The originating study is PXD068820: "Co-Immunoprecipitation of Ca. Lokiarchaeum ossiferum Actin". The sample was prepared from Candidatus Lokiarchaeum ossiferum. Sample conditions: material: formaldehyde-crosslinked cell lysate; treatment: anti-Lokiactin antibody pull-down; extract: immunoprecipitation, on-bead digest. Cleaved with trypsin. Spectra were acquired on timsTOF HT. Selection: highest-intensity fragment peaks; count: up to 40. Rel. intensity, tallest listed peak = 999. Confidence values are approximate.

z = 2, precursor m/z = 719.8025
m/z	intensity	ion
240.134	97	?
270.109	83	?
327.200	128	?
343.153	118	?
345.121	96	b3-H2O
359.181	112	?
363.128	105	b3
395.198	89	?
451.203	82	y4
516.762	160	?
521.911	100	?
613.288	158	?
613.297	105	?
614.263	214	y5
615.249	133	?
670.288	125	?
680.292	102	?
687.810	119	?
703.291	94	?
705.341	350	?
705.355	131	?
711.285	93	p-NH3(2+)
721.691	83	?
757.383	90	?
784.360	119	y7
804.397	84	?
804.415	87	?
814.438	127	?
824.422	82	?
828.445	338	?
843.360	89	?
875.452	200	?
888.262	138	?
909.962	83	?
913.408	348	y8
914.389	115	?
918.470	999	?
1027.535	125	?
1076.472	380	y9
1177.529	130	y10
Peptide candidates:
- M(ox)NTYEGIYGSC(cam)K	0.99
Modified residues: oxidation on M1 and carbamidomethylation on C11; Monoisotopic mass: 1437.5905 Da; Bond coverage: 6 of 11; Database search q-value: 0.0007; Protein's organism: Candidatus Lokiarchaeum; Observed mass: 1437.590 Da; Stretches of unproven order: M1-N2, G6-I7, G9-K12